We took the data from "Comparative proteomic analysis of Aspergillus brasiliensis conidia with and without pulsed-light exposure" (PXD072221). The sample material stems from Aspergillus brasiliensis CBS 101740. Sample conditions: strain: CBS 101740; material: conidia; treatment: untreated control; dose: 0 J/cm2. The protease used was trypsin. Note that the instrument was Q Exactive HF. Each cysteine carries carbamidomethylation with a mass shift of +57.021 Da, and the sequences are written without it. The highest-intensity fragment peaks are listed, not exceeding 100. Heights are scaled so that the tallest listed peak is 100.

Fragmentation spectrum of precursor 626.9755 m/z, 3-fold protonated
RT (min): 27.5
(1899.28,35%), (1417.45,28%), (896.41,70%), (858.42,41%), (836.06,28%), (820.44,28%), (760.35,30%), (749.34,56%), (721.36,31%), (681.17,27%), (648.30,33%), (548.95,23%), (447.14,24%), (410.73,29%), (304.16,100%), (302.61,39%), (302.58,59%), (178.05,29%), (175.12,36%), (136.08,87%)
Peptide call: YPGRPQGQVFTSAADER, probability 0.90
Molecular formula: C81H123N25O27
Theoretical neutral mass: 1877.9020 Da
Matched intensity: 51%
Protein match: Sphingolipid long chain base-responsive protein LSP1 (ASPBRDRAFT_25232, A0A1L9V0Y8)
Location: 793-809
Protein's organism: Aspergillus brasiliensis
Order not fixed by the main ion series: P2-V9, S12-D15
Interpreted peaks:
136.08 → imm(Y)
175.12 → y1+
304.16 → y2+
648.30 → y6+
749.34 → y7+
858.42 → y16++
896.41 → y8+